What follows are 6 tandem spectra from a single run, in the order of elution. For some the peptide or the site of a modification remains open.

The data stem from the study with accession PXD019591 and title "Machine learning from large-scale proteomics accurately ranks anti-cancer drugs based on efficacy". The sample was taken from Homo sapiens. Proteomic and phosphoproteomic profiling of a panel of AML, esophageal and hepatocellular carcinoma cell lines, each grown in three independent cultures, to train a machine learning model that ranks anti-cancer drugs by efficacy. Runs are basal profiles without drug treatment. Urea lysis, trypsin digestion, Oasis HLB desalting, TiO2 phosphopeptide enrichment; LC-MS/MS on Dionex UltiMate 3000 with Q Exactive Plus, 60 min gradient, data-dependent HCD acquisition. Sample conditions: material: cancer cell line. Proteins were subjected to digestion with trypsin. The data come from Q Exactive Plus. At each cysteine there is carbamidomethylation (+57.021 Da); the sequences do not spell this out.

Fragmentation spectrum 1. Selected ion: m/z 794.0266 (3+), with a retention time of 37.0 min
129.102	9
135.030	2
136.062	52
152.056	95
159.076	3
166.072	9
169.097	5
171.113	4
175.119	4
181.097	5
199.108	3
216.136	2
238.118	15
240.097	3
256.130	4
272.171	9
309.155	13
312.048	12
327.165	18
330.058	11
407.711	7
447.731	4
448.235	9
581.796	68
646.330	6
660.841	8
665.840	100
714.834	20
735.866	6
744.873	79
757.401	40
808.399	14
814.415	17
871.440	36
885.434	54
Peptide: DAPTQPGS(+79.97)PEHQALGPAASGAQGR (highly likely)
Share of listed intensity explained: 25%; Neutral mass: 2379.058 Da
Fragment annotation: 175.119 = y1 | 646.330 = y7 | 814.415 = y9 | 407.711 = y9 2+ | 871.440 = y10 | 660.841 = y14 2+ | 808.399 = y17-H3PO4 2+ | 885.434 = y19-H3PO4 2+ | 159.076 = a2 | 256.130 = a3 | 309.155 = PTQ-H2O internal | 327.165 = PTQ internal

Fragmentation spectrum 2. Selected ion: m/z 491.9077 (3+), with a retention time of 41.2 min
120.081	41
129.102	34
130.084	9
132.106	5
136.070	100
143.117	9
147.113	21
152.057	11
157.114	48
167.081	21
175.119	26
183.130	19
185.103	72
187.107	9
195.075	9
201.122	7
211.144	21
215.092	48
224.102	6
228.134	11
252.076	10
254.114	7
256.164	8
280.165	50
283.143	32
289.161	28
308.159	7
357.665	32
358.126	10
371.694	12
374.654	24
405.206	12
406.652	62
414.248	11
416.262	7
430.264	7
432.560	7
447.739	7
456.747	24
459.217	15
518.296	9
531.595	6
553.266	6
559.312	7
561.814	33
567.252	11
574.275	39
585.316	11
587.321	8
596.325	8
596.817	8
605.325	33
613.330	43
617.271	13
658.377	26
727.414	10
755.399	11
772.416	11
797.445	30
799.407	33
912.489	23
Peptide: S(+79.97)PSPLLGHSLGNSK (more likely than not) / SPS(+79.97)PLLGHSLGNSK (less likely)
Same sequence; the site is what is uncertain.
Neutral mass: 1472.701 Da
Fragment annotation for the leading candidate: 147.113 = y1 | 405.206 = y4 | 518.296 = y5 | 605.325 = y6 | 371.694 = y7 2+ | 799.407 = y8 | 912.489 = y9 | 456.747 = y9 2+ | 561.814 = y11 2+ | 129.102 = y1-H2O | 130.084 = y1-NH3 | 587.321 = y6-H2O | 447.739 = y9-H2O 2+ | 596.325 = y12-H2O 2+ | 596.817 = y12-NH3 2+ | 167.081 = b2-H3PO4 | 254.114 = b3-H3PO4

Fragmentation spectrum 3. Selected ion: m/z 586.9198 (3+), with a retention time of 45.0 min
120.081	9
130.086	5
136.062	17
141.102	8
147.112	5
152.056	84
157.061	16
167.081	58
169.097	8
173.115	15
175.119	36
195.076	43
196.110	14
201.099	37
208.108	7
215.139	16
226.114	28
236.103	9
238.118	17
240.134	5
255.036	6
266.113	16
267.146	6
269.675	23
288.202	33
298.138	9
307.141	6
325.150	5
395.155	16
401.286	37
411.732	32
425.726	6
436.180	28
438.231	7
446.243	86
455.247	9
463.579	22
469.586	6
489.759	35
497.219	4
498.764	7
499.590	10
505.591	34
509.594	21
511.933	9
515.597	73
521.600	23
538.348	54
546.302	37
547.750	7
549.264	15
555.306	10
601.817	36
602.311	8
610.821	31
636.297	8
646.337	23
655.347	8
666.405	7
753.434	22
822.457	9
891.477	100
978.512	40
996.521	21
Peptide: SS(+79.97)PAELSSS(+79.97)SQHLLR (more likely than not) / S(+79.97)SPAELSSS(+79.97)SQHLLR (less likely)
Same sequence; the site is what is uncertain.
Neutral mass: 1757.738 Da
Fragment annotation for the leading candidate: 175.119 = y1 | 288.202 = y2 | 401.286 = y3 | 538.348 = y4 | 269.675 = y4 2+ | 666.405 = y5 | 753.434 = y6 | 547.750 = y9 2+ | 255.036 = b2 | 822.457 = y7-H3PO4 | 411.732 = y7-H3PO4 2+ | 455.247 = y8-H3PO4 2+ | 996.521 = y9-H3PO4 | 498.764 = y9-H3PO4 2+ | 555.306 = y10-H3PO4 2+ | 655.347 = y12-H3PO4 2+ | 157.061 = b2-H3PO4 | 325.150 = b4-H3PO4 | 298.138 = PAE internal

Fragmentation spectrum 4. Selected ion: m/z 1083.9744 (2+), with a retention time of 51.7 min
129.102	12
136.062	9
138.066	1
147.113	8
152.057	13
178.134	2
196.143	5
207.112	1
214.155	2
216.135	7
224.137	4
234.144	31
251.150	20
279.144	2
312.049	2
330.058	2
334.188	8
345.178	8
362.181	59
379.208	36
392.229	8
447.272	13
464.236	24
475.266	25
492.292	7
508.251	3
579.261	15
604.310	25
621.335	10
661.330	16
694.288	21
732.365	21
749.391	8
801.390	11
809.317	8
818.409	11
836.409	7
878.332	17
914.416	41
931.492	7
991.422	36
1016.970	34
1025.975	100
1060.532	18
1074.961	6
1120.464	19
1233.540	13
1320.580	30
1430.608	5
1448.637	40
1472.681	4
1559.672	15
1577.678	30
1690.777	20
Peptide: QLHLEGASLELS(+79.97)DDDTESK (almost certain)
Share of listed intensity explained: 70%; Neutral mass: 2165.934 Da
Fragment annotation: 147.113 = y1 | 234.144 = y2 | 464.236 = y4 | 579.261 = y5 | 694.288 = y6 | 809.317 = y7 | 379.208 = b3 | 492.292 = b4 | 621.335 = b5 | 749.391 = b7 | 129.102 = y1-H2O | 216.135 = y2-H2O | 345.178 = y3-H2O | 878.332 = y8-H3PO4 | 991.422 = y9-H3PO4 | 1120.464 = y10-H3PO4 | 1233.540 = y11-H3PO4 | 1320.580 = y12-H3PO4 | 1448.637 = y14-H3PO4 | 1577.678 = y15-H3PO4 | 1690.777 = y16-H3PO4 | 914.416 = y17-H3PO4 2+ | 224.137 = b2-H2O | 362.181 = b3-NH3 | 604.310 = b5-NH3 | 661.330 = b6-NH3 | 732.365 = b7-NH3 | 818.409 = b8-H2O | 931.492 = b9-H2O | 1060.532 = b10-H2O | 214.155 = a2 | 1074.961 = parent-H2O 2+ | 251.150 = LH internal

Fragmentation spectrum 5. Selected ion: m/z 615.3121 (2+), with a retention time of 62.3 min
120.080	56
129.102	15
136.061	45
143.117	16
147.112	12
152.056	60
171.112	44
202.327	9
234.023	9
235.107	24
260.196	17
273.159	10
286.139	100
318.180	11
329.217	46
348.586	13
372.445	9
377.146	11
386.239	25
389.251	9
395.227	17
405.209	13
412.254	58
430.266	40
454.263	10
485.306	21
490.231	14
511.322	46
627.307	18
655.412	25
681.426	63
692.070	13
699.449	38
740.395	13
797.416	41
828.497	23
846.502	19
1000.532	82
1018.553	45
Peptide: IGDFGLVTS(+79.97)LK (almost certain)
Share of listed intensity explained: 45%; Neutral mass: 1228.610 Da
Fragment annotation: 147.112 = y1 | 260.196 = y2 | 627.307 = y5 | 740.395 = y6 | 797.416 = y7 | 171.112 = b2 | 286.139 = b3 | 490.231 = b5 | 129.102 = y1-H2O | 329.217 = y3-H3PO4 | 430.266 = y4-H3PO4 | 846.502 = y8-H3PO4 | 1018.553 = y10-H3PO4 | 143.117 = a2 | 318.180 = FGL internal | 377.146 = GDFG internal | 120.080 = immonium F

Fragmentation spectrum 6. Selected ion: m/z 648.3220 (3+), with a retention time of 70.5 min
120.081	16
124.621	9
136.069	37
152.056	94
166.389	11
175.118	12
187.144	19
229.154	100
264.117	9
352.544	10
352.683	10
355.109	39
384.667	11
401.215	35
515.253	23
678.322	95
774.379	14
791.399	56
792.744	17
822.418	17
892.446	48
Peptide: ITIS(+79.97)SLQDLTLYNPER (less likely) / ITISS(+79.97)LQDLTLYNPER (less likely) / IT(+79.97)ISSLQDLTLYNPER (less likely)
Same sequence; the site is what is uncertain.
Neutral mass: 1941.944 Da
Fragment annotation for the leading candidate: 175.118 = y1 | 401.215 = y3 | 515.253 = y4 | 678.322 = y5 | 791.399 = y6 | 892.446 = y7 | 774.379 = y6-NH3 | 187.144 = a2